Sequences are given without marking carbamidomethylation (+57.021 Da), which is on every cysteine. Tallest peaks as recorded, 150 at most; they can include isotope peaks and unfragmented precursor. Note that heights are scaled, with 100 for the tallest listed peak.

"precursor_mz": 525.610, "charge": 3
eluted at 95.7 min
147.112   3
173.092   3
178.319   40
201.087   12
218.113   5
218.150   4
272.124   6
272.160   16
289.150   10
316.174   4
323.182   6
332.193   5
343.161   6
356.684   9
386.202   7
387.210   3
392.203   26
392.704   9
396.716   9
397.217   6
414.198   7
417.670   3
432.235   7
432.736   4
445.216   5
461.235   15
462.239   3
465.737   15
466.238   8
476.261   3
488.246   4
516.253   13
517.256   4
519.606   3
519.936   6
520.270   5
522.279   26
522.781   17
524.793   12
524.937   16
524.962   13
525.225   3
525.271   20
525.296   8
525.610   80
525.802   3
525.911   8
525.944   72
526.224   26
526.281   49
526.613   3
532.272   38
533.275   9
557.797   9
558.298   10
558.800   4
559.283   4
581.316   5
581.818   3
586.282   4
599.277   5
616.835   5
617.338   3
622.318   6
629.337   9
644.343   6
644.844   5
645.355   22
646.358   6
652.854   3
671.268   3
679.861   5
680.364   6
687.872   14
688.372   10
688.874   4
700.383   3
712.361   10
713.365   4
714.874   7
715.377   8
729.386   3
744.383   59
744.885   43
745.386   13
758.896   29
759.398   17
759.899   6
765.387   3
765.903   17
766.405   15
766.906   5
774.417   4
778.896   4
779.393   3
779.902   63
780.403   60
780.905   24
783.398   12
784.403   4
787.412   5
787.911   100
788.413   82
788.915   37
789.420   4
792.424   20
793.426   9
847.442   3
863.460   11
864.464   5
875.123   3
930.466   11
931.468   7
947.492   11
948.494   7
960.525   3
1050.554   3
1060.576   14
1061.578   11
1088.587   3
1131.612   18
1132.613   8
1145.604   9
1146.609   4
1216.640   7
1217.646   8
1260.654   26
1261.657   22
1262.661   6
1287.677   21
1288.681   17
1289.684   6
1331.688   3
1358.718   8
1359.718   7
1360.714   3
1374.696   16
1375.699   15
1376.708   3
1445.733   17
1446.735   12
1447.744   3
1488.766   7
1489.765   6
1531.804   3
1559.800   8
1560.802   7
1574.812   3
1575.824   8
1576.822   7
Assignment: AEAAAGAGLAFLAENAK
Reliability: 0.99
Elemental formula: C69H111N19O23; Bond coverage: 16 of 16; Neutral mass: 1573.808 Da; Order not shown by the fragments: none
Matched peaks:
- 147.112: y1 +K
- 218.150: y2 +A
- 332.193: y3 +N
- 461.235: y4 +E
- 532.272: y5 +A
- 645.355: y6 +L
- 323.182: y6^2+
- 792.424: y7 +F
- 396.716: y7^2+
- 863.460: y8 +A
- 432.235: y8^2+
- 581.316: y12^2+
- 616.835: y13^2+ +A
- 687.872: y15^2+ +AA
- 316.174: z3 +NAK
- 445.216: z4 +E
- 516.253: z5 +A
- 629.337: z6 +L
- 847.442: z8 +AF
- 960.525: z9 +L
- 1088.587: z11 +AG
- 1145.604: z12 +G
- 1216.640: z13 +A
- 1287.677: z14 +A
- 644.343: z14^2+
- 1358.718: z15 +A
- 679.861: z15^2+
- 744.383: z16^2+ +E
- 201.087: b2 +AE
- 272.124: b3 +A
- 343.161: b4 +A
- 414.198: b5 +A
- 599.277: b8 +GAG
- 712.361: b9 +L
- 930.466: b11 +AF
- 218.113: c2 +AE
- 289.150: c3 +A
- 488.246: c6 +AAG
- 559.283: c7 +A
- 729.386: c9 +GL
- 947.492: c11 +AF
- 1060.576: c12 +L
- 1131.612: c13 +A
- 1260.654: c14 +E
- 1374.696: c15 +N
- 1445.733: c16 +A
- 1146.609: z12+H
- 1217.646: z13+H
- 1288.681: z14+H
- 1359.718: z15+H
- 1488.766: z16+H
- 173.092: a2
- 386.202: a5
- 519.606: precursor-H2O^3+
- 519.936: precursor-NH3^3+
- 525.610: precursor^3+
- 787.911: precursor^2+
- 1574.812: precursor
- 397.217: y7^2+ M+1
- 432.736: y8^2+ M+1
- 462.239: y4 M+1
- 517.256: z5 M+1
- 520.270: precursor-NH3^3+ M+1
- 525.944: precursor^3+ M+1
- 526.281: precursor^3+ M+2
- 526.613: precursor^3+ M+3
- 533.275: y5 M+1
- 581.818: y12^2+ M+1
- 617.338: y13^2+ M+1
- 644.844: z14^2+ M+1
- 646.358: y6 M+1
- 680.364: z15^2+ M+1
- 688.372: y15^2+ M+1
- 688.874: y15^2+ M+2
- 713.365: b9 M+1
- 744.885: z16^2+ M+1
- 745.386: z16^2+ M+2
- 788.413: precursor^2+ M+1
- 788.915: precursor^2+ M+2
- 789.420: precursor^2+ M+3
- 793.426: y7 M+1
- 864.464: y8 M+1
- 931.468: b11 M+1
- 948.494: c11 M+1
- 1061.578: c12 M+1
- 1132.613: c13 M+1
- 1261.657: c14 M+1
- 1262.661: c14 M+2
- 1289.684: z14+H M+1
- 1360.714: z15+H M+1
- 1375.699: c15 M+1
- 1376.708: c15 M+2
- 1446.735: c16 M+1
- 1447.744: c16 M+2
- 1489.765: z16+H M+1

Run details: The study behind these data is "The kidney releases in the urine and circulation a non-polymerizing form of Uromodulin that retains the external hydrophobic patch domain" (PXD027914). Sample details: organism: Homo sapiens; method: Orbitrap Fusion Lumos, trypsin digest, EThcD. Digestion protease: trypsin. Ions fragmented via EThcD.